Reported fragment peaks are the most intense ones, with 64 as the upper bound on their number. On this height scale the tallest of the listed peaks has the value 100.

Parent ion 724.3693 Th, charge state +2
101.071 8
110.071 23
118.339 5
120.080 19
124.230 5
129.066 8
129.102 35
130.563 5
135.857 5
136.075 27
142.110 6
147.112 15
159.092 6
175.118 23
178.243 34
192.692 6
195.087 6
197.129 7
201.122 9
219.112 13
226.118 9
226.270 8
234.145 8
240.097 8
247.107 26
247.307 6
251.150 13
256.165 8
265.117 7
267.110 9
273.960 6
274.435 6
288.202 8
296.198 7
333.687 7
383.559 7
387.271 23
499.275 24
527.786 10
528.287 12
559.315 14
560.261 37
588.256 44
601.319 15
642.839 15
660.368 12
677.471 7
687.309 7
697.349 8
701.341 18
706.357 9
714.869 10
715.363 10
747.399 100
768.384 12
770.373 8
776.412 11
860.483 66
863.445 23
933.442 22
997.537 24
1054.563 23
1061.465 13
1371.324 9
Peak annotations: 110.071 (imm. H), 120.080 (imm. F), 136.075 (imm. Y), 175.118 (y1), 195.087 (int GH), 201.122 (int IS), 219.112 (a2), 247.107 (b2), 251.150 (int HI), 288.202 (y2), 387.271 (y3), 499.275 (y9^2), 527.786 (y10^2), 528.287 (y10^2 isotope), 559.315 (y5), 560.261 (a5), 588.256 (b5), 601.319 (y11^2), 660.368 (y6), 701.341 (b6), 715.363 (precursor-H2O^2), 747.399 (y7), 860.483 (y8), 997.537 (y9), 1054.563 (y10), 1061.465 (b10)
Candidate: [+26.0157]-YGFGHISTGDVLR - medium
Neutral mass: 1446.724 Da

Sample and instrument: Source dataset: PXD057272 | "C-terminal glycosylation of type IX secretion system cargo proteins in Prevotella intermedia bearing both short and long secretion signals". Sample source (organism): Prevotella intermedia ATCC 25611 = DSM 20706. Experimental condition: strain: ATCC 25611; medium: brain-heart infusion and tryptic soy broth with hemin, vitamin K and cysteine; time: 24 h growth. Digested with trypsin. The instrument in this experiment was Orbitrap Fusion Lumos; ions were fragmented by HCD.